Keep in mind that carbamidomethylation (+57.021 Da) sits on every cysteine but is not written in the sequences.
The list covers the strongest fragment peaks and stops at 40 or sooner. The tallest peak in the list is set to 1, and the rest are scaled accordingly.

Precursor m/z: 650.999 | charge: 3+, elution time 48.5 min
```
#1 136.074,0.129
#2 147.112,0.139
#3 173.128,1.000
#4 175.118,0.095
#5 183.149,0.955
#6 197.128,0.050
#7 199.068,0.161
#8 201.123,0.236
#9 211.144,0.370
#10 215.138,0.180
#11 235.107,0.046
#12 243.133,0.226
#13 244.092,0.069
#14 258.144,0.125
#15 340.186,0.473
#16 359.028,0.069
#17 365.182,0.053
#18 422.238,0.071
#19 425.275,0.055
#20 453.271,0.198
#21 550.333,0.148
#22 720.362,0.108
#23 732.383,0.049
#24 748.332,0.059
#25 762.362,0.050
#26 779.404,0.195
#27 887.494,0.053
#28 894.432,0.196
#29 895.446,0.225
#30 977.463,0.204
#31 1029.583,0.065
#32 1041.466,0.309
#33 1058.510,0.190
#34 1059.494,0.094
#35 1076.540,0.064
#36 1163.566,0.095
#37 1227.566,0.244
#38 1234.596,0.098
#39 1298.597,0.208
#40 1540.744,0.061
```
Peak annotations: 147.11 -> y(1), 422.24 -> y(3), 550.33 -> y(4), 779.40 -> y(6), 894.43 -> y(7), 1041.47 -> y(8), 1227.57 -> y(10), 1298.60 -> y(11), 1540.74 -> y(13), 201.12 -> b(2), 258.14 -> y(2)-NH3, 977.46 -> y(8)-CH4SO, 1076.54 -> y(9)-CH4SO, 1163.57 -> y(10)-CH4SO, 1234.60 -> y(11)-CH4SO, 762.36 -> y(13)-NH3(2+), 173.13 -> a(2), 183.15 -> internal-PI-CO, 197.13 -> internal-VP, 211.14 -> internal-PI, 215.14 -> internal-IE-CO, 243.13 -> internal-IE, 340.19 -> internal-PIE, 453.27 -> internal-PIEL
Suggested sequence: TVPIELASVM[Oxidation]DNDKFQK
Assignment confidence: 99%
Modified residues: oxidation on M10; Chemical formula: C85H139N21O29S; Calculated mass: 1949.9768 Da; Backbone bonds with an ion: 10 of 16; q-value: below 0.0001; From protein: CAAX prenyl protease (G4VC95); Taxon: Schistosoma mansoni; Measured neutral mass: 1949.975 Da; Order taken from the database: T1-V2, P3-I4, E5-L6, S8-V9, N12-D13, F15-Q16

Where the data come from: The analysed material came from Schistosoma mansoni. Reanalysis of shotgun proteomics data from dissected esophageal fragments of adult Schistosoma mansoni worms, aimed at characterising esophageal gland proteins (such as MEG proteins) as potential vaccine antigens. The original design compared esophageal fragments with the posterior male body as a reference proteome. Sample details: material: esophageal fragment of adult worm; time: adult, 45 days after mouse infection. Digestion of the proteins employed trypsin. Measured on Q Exactive HF.